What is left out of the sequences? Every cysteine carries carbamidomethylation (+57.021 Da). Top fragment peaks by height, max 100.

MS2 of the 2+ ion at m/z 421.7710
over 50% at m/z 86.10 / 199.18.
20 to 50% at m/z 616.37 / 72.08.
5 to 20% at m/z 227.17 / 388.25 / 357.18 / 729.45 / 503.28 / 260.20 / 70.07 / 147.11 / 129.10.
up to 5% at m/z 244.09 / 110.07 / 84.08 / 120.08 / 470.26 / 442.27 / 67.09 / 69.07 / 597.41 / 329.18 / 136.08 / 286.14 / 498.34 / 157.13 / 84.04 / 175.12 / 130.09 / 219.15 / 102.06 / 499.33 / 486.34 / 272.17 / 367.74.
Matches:
* IILDGALK (prob. 99%)
Mods: none
Molecular formula: C39H71N9O11
Theoretical neutral mass: 841.5273 Da
Error: +0.2 ppm
Backbone bonds with an ion: 6 of 7
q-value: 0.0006
Species: Nezara viridula
Measured neutral mass: 841.527 Da
Fragment matches: 86.10 (imm. L/I), 199.18 (a2), 616.37 (y6), 227.17 (b2), 388.25 (y4), 357.18 (LDGA internal), 729.45 (y7), 503.28 (y5), 260.20 (y2), 147.11 (y1), 129.10 (y1-H2O), 244.09 (DGA internal), 84.08 (imm. K-NH3), 286.14 (LDG internal), 130.09 (y1-NH3)

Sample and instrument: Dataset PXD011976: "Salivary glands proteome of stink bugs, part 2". The sample originates from Nezara viridula. Conditions of this sample: material: salivary glands; sex and stage: mature female; extract: soluble protein extract, trypsin digest. Enzyme used for proteolysis: trypsin. Instrument = Q Exactive Plus.